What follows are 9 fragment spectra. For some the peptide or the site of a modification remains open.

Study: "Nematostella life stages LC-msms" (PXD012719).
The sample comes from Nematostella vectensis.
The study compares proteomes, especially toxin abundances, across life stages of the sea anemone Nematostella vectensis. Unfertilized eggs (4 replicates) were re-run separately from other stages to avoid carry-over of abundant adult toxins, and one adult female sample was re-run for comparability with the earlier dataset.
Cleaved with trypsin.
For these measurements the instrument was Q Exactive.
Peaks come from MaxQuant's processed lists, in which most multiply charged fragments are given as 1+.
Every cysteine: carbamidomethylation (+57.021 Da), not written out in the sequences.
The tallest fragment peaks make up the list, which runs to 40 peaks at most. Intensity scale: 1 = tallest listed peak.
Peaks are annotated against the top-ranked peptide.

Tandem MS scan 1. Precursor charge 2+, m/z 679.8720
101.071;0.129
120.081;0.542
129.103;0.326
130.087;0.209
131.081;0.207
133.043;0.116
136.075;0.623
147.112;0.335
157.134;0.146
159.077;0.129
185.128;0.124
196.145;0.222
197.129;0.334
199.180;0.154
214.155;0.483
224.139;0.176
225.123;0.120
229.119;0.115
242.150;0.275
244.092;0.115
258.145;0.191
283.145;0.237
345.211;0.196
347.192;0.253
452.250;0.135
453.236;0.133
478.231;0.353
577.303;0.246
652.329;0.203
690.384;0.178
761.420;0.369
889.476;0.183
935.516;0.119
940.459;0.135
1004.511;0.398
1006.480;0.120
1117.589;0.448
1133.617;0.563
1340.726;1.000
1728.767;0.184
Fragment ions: 214.155 a2, 1117.589 y10, 1004.511 y9, 761.420 y7, 478.231 y4, 147.112 y1, 129.103 y1-H2O, 242.150 b2, 347.192 y3, 577.303 y5, 130.087 y1-NH3, 652.329 b6-NH3, 258.145 y2-H2O, 889.476 y8, 690.384 y6, 224.139 b2-H2O, 157.134 int. AI-CO, 452.250 b4-H2O, 453.236 b4-NH3, 101.071 a1, 185.128 int. AI, 225.123 b2-NH3, 229.119 int. LD, 244.092 int. DQ
Putative peptide: QLLDQAIVMAEK
How sure: 99%
PTMs: none; Cleavages seen: 9 of 11; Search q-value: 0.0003; From protein: Dolichyl-diphosphooligosaccharide--protein glycosyltransferase subunit 1 (NEMVEDRAFT_v1g241029, A7RVR9)

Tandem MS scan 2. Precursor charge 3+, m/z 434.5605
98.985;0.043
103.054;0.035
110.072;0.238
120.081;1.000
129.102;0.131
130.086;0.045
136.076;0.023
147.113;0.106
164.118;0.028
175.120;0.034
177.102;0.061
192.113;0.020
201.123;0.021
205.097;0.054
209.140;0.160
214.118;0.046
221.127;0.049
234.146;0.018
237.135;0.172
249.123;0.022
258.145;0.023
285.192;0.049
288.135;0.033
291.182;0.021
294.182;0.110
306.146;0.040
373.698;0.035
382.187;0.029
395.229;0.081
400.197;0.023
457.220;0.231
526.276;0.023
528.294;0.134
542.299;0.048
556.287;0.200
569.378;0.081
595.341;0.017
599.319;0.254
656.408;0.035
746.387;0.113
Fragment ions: 120.081 F immonium, 599.319 y5, 110.072 H immonium, 457.220 b4, 556.287 b5, 237.135 b2, 209.140 a2, 528.294 a5, 129.102 y1-H2O, 746.387 y6, 294.182 y2, 147.113 y1, 395.229 y3, 177.102 int. FG-CO, 205.097 int. FG, 221.127 int. FT-CO, 542.299 y4, 130.086 y1-NH3, 306.146 int. GFT, 373.698 y6++, 288.135 int. GFT-H2O, 382.187 b3-H2O, 400.197 b3, 136.076 Y immonium, 249.123 int. FT
Putative peptide: HVYGVFGFTFK
How sure: 99%
PTMs: none; Cleavages seen: 9 of 10; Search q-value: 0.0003

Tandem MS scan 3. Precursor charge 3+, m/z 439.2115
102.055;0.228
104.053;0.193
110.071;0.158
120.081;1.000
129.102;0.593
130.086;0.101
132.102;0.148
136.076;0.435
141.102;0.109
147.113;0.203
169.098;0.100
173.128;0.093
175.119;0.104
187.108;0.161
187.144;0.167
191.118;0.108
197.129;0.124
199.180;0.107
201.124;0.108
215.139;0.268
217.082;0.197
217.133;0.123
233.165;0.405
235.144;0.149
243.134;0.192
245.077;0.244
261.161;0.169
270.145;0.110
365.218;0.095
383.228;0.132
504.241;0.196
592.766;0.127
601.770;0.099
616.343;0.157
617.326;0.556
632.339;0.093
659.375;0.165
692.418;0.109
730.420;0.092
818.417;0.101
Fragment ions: 215.139 a2, 102.055 E immonium, 104.053 M immonium, 243.134 b2, 110.071 H immonium, 132.102 y1, 592.766 b10++, 601.770 y10++
Putative peptide: IEDVMKDHSEL
How sure: 90%
PTMs: none; Cleavages seen: 3 of 10; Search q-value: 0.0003; From protein: Mesencephalic astrocyte-derived neurotrophic factor homolog (NEMVEDRAFT_v1g84327, A7RKA3)

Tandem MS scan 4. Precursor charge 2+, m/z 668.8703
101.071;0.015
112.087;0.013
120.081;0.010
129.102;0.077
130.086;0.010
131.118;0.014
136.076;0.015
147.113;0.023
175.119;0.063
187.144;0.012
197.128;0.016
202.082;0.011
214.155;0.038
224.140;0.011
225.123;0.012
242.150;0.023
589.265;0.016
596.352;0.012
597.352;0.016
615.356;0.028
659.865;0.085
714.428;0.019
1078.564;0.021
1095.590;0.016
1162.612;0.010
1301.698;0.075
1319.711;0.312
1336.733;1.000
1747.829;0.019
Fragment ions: 1336.733 prec, 659.865 prec-H2O++, 175.119 y1, 214.155 a2, 615.356 y5-NH3, 242.150 b2, 1078.564 y9-NH3, 714.428 y6-NH3, 589.265 b5-NH3, 1095.590 y9, 136.076 Y immonium, 101.071 a1, 112.087 R-NH3 immonium, 225.123 b2-NH3, 224.140 b2-H2O, 1162.612 b10
Putative peptide: QLSNYVSTLRR
How sure: 60%
Other candidates: anything else (prob. 40%)

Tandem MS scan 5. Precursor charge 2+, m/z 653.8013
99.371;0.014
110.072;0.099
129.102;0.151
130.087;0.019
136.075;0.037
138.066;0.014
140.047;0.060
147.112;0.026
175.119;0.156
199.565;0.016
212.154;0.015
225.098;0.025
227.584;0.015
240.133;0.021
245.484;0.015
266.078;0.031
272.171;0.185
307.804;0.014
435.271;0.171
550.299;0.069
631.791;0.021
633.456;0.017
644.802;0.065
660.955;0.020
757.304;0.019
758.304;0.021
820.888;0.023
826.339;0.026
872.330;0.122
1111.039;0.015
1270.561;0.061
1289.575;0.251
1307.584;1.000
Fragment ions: 435.271 y3, 175.119 y1, 872.330 b7, 110.072 H immonium, 550.299 y4, 644.802 prec-H2O++, 225.098 b2, 757.304 b6
Putative peptide: HSTCRDDFLR
How sure: 90%
PTMs: only the fixed ones; Cleavages seen: 4 of 9; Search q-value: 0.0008; From protein: Large ribosomal subunit protein eL21 (NEMVEDRAFT_v1g237086, A7SBD1)

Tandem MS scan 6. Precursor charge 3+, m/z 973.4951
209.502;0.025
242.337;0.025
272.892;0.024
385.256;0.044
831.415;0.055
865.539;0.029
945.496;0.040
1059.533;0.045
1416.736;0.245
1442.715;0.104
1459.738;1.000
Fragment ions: 1459.738 b13, 1442.715 b13-NH3
Putative peptide: LSESGAWIENIMKFLIDQSYFTAVR
How sure: 60%
Other candidates: anything else (prob. 40%)

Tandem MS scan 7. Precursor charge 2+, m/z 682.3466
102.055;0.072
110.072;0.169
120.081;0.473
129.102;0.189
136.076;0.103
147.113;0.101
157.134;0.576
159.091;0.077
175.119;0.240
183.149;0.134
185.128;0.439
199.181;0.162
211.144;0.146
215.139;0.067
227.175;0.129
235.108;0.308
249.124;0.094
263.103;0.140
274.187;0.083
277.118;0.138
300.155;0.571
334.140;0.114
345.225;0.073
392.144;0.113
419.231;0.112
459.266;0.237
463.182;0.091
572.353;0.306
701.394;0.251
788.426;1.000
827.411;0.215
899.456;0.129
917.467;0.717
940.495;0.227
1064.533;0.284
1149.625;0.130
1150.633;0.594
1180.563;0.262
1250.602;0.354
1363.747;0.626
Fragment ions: 788.426 y7, 917.467 y8, 157.134 a2, 300.155 b3, 120.081 F immonium, 185.128 b2, 1250.602 y11, 235.108 int. DF-CO, 572.353 y5, 1064.533 y9, 701.394 y6, 175.119 y1, 459.266 y4, 263.103 int. DF, 277.118 int. FE, 899.456 y8-H2O, 334.140 int. ADF, 392.144 int. DFE, 249.124 int. FE-CO, 463.182 int. ADFE, 274.187 y2, 345.225 y3, 102.055 E immonium
Putative peptide: IADFESEINAVR
How sure: 99%
PTMs: none; Cleavages seen: 11 of 11; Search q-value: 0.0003; From protein: Hemicentin-1-like von Willebrand factor A domain-containing protein (NEMVEDRAFT_v1g207416, A7S664)

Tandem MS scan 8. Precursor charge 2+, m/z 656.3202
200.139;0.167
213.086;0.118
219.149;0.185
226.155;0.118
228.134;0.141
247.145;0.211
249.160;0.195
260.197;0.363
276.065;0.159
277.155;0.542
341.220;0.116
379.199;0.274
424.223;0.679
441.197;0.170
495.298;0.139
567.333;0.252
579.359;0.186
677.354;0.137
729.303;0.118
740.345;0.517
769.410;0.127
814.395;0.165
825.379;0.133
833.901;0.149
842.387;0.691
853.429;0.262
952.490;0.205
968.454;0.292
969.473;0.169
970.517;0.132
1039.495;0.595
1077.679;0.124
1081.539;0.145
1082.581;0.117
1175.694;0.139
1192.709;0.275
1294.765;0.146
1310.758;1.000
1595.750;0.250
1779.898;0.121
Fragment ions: 740.345 y6, 968.454 y8, 853.429 y7, 441.197 b4-H2O, 1081.539 y9, 213.086 b2-H2O
Putative peptide: ETIDLSDVYEK
How sure: 90%
PTMs: none; Cleavages seen: 4 of 10; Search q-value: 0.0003; From protein: Tetratricopeptide repeat protein 27 (NEMVEDRAFT_v1g180393, A7RP58)

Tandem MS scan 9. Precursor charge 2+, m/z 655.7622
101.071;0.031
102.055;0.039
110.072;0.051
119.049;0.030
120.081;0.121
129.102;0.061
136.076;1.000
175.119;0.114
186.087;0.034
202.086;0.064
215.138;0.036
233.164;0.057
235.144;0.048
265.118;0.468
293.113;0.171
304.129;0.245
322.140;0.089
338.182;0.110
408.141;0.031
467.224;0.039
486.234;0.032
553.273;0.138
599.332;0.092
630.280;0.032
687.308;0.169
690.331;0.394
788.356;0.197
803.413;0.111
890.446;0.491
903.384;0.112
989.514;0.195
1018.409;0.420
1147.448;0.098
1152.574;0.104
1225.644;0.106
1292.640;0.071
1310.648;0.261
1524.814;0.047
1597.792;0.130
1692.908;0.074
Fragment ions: 136.076 Y immonium, 265.118 a2, 1018.409 y8, 304.129 int. TGY-H2O, 788.356 y6, 293.113 b2, 687.308 y5, 175.119 y1, 903.384 y7, 338.182 y2, 1147.448 y9, 322.140 int. TGY, 467.224 y3, 102.055 E immonium, 408.141 b3
Putative peptide: YEDDTGYEYR
How sure: 99%
PTMs: none; Cleavages seen: 8 of 9; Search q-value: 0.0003; From protein: Cyclin-dependent kinases regulatory subunit (NEMVEDRAFT_v1g240356, A7RSA5)